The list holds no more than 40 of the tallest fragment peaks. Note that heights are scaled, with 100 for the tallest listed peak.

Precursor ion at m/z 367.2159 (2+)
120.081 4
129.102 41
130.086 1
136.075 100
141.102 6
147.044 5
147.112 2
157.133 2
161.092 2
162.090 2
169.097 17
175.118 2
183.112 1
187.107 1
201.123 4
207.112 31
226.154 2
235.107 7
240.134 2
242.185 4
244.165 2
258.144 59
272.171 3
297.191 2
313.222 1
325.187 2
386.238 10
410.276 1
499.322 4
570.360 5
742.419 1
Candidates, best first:
1. YAIKPAA (confident)
Modified residues: none
Formula: C35H56N8O9
Calculated monoisotopic mass: 732.4170 Da
Precursor mass error: +0.3 ppm
Matched intensity: 77%
Cleavages seen: 5 of 6
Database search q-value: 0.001
Protein: Dolichyl-diphosphooligosaccharide--protein glycosyltransferase subunit STT3 (STT3, P39007)
Protein positions: 438-444
Species: Saccharomyces cerevisiae
Neutral mass: 732.417 Da
Residues whose order the peaks leave open: none
Peak identities: Y immonium = 136.08; PA-CO internal = 141.10; y2 = 161.09; PA internal = 169.10; a2 = 207.11; KP internal = 226.15; b2 = 235.11; y3-H2O = 240.13; IK internal = 242.19; y3 = 258.14; KPA internal = 297.19; AIK internal = 313.22; y4 = 386.24; AIKP internal = 410.28; y5 = 499.32; y6 = 570.36

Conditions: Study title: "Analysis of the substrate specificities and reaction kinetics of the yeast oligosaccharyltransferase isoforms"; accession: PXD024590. The sample analysed here came from Saccharomyces cerevisiae. The study compares the two isoforms of the yeast oligosaccharyltransferase complex, containing either Ost3p or Ost6p, purified from engineered strains that express only one isoform. Mass spectrometry of the purified complexes measured glycosylation site occupancy (after EndoH treatment) and site-specific glycan profiles on the complex glycoproteins Stt3p, Wbp1p and Ost1p. Kinetic assays with synthetic peptides and lipid-linked oligosaccharides were done separately by UPLC. The sample: strain: BY4742 derivative; material: purified oligosaccharyltransferase complex; genotype: OST3 complex only (ost6 deletion, OST3 overexpression, OST4-1D4 tag); extract: tryptic peptides, EndoH deglycosylated. The protease here was trypsin. Instrument used: Q Exactive. Fragmentation used: HCD.